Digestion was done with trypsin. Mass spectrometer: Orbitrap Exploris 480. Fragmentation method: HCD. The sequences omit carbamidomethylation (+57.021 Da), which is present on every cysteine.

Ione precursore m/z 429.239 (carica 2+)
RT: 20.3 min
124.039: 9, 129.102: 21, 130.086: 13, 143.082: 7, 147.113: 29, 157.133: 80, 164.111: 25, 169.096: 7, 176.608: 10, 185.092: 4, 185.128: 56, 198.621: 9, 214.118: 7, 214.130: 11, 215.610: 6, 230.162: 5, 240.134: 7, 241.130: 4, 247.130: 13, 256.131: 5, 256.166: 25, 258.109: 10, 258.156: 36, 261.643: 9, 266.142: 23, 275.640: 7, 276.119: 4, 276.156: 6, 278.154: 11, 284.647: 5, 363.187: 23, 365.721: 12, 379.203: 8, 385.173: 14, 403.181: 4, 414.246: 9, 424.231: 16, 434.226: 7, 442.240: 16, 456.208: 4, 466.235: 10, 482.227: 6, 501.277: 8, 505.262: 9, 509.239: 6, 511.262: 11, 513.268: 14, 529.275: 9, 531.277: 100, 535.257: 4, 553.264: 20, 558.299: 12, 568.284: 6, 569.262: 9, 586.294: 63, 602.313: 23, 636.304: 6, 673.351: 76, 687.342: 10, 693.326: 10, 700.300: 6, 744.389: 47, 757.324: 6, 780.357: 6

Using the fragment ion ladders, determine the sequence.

The neutral mass is 856.463 Da for the 2+ precursor at m/z 429.239.

y series, C-terminal residue first, counted from water plus a proton (19.018):
y1 147.113: +128.095 = K
y2 276.156: +129.043 = E
y3 363.187: +87.031 = S
y4 434.226: +71.039 = A
y5 531.277: +97.051 = P
y6 602.313: +71.036 = A
y7 673.351: +71.038 = A
y8 744.389: +71.038 = A
Subtracting the last y ion from MH+: 113.08 = L/I

Here is the b series, read from the N-terminus and starting from a proton (1.007):
b2 185.128: +184.121 = perhaps A + L/I (order unknown)
b3 256.166: +71.038 = A

It matches LAAAPASEK, which is 856.465 Da by calculation. These steps cannot tell L from I.

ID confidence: 99%
Peak labels:
147.113 → y1
276.156 → y2
363.187 → y3
434.226 → y4
531.277 → y5
266.142 → y5++
602.313 → y6
673.351 → y7
744.389 → y8
185.128 → b2
256.166 → b3
129.102 → y1-H2O
130.086 → y1-NH3
513.268 → y5-H2O
157.133 → a2
143.082 → AA internal
169.096 → AP internal
214.118 → AAA internal
240.134 → AAP internal
256.131 → PAS internal
385.173 → PASE internal